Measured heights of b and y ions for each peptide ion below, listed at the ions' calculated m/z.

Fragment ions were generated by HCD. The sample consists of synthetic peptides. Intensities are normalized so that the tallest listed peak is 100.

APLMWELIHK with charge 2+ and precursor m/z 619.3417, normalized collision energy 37
(1166.639) 2 "y9" | (1069.586) 27 "y8" | (956.502) 48 "y7" | (841.428) 2 "b7" | (825.462) 47 "y6"
(728.344) 3 "b6" | (639.382) 21 "y5" | (583.823) 6 "y9 2+" | (510.340) 20 "y4" | (478.755) 2 "y7 2+"
(413.222) 11 "b4" | (397.256) 25 "y3" | (284.172) 100 "y2" | (282.181) 43 "b3" | (169.097) 86 "b2"
(147.113) 20 "y1"

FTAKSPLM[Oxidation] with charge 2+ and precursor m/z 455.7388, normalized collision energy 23
(745.424) 26 "b7" | (662.354) 100 "y6" | (632.340) 2 "b6" | (591.317) 10 "y5" | (535.287) 2 "b5"
(463.222) 6 "y4" | (448.255) 2 "b4" | (382.205) 4 "y7 2+" | (376.190) 7 "y3" | (316.674) 1 "b6 2+"
(279.137) 2 "y2" | (249.123) 37 "b2" | (166.053) 28 "y1"

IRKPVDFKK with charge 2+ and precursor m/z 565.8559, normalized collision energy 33
(984.599) 27 "b8" | (856.504) 37 "b7" | (709.436) 100 "b6" | (594.409) 10 "b5" | (537.303) 8 "y4"
(492.803) 34 "b8 2+" | (428.756) 8 "b7 2+" | (422.276) 37 "y3" | (398.287) 9 "b3" | (275.208) 20 "y2"
(270.192) 6 "b2" | (147.113) 29 "y1"